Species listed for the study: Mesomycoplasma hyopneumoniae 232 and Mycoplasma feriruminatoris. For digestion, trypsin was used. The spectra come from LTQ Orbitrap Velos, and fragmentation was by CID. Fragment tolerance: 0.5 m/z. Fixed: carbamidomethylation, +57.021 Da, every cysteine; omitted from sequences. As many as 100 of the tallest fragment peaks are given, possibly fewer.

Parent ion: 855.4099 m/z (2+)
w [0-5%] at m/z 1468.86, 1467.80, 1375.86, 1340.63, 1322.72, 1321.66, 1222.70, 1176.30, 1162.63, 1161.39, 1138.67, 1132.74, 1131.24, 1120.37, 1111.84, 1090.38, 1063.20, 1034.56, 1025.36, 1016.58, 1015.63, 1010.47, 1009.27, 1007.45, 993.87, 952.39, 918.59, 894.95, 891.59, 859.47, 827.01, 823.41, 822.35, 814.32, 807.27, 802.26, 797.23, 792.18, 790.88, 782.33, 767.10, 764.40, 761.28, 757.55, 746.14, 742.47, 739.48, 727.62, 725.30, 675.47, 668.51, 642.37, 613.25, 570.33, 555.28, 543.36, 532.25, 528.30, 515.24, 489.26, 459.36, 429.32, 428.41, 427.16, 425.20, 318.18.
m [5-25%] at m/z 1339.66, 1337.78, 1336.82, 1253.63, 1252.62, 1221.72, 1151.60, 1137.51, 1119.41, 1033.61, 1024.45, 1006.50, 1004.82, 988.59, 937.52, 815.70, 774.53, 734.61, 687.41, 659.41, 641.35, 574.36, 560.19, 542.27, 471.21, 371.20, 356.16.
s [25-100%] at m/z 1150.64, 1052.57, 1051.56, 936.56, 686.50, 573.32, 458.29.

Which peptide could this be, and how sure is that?
ELMDAVDSYIDSPVR
Probability: 99%
Runners-up: none close

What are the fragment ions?
356.16 → b3-H2O
371.20 → y3
458.29 → y4
459.36 → y4 M+1
471.21 → b4-H2O
489.26 → b4
532.25 → a5
542.27 → b5-H2O
543.36 → b5-H2O M+1
573.32 → y5
574.36 → y5 M+1
641.35 → b6-H2O
659.41 → b6
668.51 → y6-H2O
686.50 → y6
687.41 → y6 M+1
774.53 → b7
918.59 → y8-H2O
936.56 → y8
937.52 → y8 M+1
1006.50 → b9-H2O
1007.45 → b9-H2O M+1
1024.45 → b9
1025.36 → b9 M+1
1033.61 → y9-H2O
1051.56 → y9
1052.57 → y9 M+1
1137.51 → b10
1138.67 → b10 M+1
1150.64 → y10
1151.60 → y10 M+1
1221.72 → y11
1222.70 → y11 M+1
1252.62 → b11
1253.63 → b11 M+1
1321.66 → b12-H2O
1336.82 → y12
1337.78 → y12 M+1
1339.66 → b12
1340.63 → b12 M+1
1467.80 → y13
1468.86 → y13 M+1

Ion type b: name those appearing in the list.
b4, b6, b7, b9, b10, b11 and b12.

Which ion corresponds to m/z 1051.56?
m/z 1051.56 corresponds to y9, i.e. the last 9 residues (DSYIDSPVR), charge 1+.